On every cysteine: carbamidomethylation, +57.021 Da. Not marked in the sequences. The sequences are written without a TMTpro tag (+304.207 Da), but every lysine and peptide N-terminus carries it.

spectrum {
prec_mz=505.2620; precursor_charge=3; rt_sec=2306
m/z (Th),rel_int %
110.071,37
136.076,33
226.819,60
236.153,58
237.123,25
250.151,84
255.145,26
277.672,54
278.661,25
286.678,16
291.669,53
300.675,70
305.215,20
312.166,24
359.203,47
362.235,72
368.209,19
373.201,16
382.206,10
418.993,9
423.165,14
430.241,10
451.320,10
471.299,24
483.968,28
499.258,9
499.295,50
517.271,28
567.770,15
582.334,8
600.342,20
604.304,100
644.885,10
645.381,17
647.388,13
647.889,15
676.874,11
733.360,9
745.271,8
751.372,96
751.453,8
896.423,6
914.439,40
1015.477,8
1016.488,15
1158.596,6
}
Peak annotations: 110.071 immonium H | 136.076 immonium Y | 250.151 b2^2 | 255.145 y2-17 | 291.669 b3-18^2 | 300.675 b3^2 | 305.215 intact tag | 312.166 y3-17 | 362.235 b1 | 373.201 b4-18^2 | 382.206 b4^2 | 430.241 y4 | 471.299 a2 | 499.258 b6^2 | 499.295 b2 | 517.271 y5 | 567.770 y10-18^2 | 582.334 b3-18 | 600.342 b3 | 604.304 y6 | 733.360 y7-18 | 751.372 y7 | 896.423 y8-18 | 914.439 y8 | 1015.477 y9
Rank 1: GHTYFSSTGPR (0.99)
Mods: only the fixed ones
Theoretical neutral mass: 1512.7646 Da
Precursor mass error: -0.3 ppm
Bond coverage: 7 of 10
From protein: PtrB protein (ptrB, Q6MII2)
Protein's organism: Bdellovibrio bacteriovorus
Order taken from the database: T8-R11

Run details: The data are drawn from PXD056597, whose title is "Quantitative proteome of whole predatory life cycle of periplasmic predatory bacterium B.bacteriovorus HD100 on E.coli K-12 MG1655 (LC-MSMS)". Source organism: Bdellovibrio bacteriovorus HD100. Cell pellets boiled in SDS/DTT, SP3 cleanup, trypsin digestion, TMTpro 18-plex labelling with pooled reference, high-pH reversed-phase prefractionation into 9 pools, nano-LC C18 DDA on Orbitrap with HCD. Sample conditions: strain: HD100 and K-12 MG1655; material: cell pellet; genotype: wild type; medium: Ca/HEPES buffer. Digestion enzyme: trypsin. Spectrometer: Orbitrap Fusion Lumos.